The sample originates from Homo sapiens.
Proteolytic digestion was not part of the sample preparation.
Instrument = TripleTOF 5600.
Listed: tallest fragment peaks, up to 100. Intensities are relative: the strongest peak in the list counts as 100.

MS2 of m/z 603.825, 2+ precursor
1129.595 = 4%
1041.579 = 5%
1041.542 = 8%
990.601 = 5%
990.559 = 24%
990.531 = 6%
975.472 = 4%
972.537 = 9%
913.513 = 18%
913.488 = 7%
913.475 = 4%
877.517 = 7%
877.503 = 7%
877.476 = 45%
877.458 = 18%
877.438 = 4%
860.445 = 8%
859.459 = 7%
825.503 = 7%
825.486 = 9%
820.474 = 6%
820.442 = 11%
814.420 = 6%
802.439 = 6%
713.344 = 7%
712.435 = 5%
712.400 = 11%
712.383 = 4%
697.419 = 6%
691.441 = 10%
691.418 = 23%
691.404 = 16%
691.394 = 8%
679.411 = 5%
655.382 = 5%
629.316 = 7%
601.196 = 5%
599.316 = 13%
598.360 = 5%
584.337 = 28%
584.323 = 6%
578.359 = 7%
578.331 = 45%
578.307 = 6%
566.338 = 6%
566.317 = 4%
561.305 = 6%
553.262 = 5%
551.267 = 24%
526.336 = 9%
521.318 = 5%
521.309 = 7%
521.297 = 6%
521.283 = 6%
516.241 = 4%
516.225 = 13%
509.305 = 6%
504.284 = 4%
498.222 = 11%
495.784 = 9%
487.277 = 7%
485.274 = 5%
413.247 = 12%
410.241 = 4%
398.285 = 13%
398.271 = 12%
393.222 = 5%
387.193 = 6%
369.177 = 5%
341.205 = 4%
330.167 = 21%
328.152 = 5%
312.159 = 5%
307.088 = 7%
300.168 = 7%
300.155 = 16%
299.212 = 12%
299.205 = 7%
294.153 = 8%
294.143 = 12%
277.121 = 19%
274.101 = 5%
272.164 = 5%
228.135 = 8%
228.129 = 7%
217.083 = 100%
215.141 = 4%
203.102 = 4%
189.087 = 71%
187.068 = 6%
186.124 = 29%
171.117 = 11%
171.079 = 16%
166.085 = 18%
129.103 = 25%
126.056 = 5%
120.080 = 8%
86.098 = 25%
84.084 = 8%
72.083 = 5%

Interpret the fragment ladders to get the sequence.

For precursor m/z 603.825 and charge 2+: neutral mass 1205.635 Da.

The y ions, taken from the C-terminus, build up from water plus a proton (19.018):
y1 166.085: +147.067 = F
y2 294.143: +128.058 = Q
y4 521.309: +227.166 = a gap (could be K + V, in either order)
y5 578.331: +57.022 = G
y6 691.418: +113.087 = L/I
y7 820.442: +129.024 = E
y8 877.476: +57.034 = G
y9 990.559: +113.083 = L/I
Last y ion to whole peptide (MH+): 216.08 = a gap (could be C + L/I, or D + T, or E + S, in either order)

b series, read from the N-terminus, beginning at a proton (1.007):
b2 217.083: +216.076 = a gap (could be C + L/I, or D + T, or E + S, in either order)
b3 330.167: +113.084 = L/I
b4 387.193: +57.026 = G
b5 516.225: +129.032 = E
b6 629.316: +113.091 = L/I
b8 814.420: +185.104 = a gap (could be G + K, in either order)
b9 913.488: +99.068 = V
b10 1041.542: +128.054 = Q
MH+ less water exceeds the last b ion by 147.09, corresponding to F

b 814.420 plus y 521.309 differs from the neutral mass plus two protons by 128.08 = K

Reading, N- to C-terminus: [216.076 Da]LGELGKVQF (unresolved stretches are given as masses). Read L as L or I.

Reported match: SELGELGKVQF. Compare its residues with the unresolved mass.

216.076: SE, 216.075 by calculation
Peptide mass: 1205.629 Da (calculated).

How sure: confident, 99%
Fragment matches: 72.083 immonium V | 86.098 immonium L/I | 120.080 immonium F | 166.085 y1 | 186.124 internal GK | 189.087 a2 | 217.083 b2 | 228.135 internal VQ | 277.121 y2-NH3 | 294.143 y2 | 299.205 internal LGK | 300.155 internal ELG | 312.159 b3-H2O | 330.167 b3 | 369.177 b4-H2O | 387.193 b4 | 413.247 internal GKVQ | 487.277 y9-NH3^2 | 495.784 y9^2 | 498.222 b5-H2O | 504.284 y4-NH3 | 516.225 b5 | 521.283 b10^2 | 521.309 y4 | 561.305 y5-NH3 | 578.331 y5 | 629.316 b6 | 691.418 y6 | 802.439 y7-H2O | 814.420 b8 | 820.442 y7 | 859.459 y8-H2O | 860.445 y8-NH3 | 877.476 y8 | 913.488 b9 | 972.537 y9-H2O | 990.559 y9 | 1041.542 b10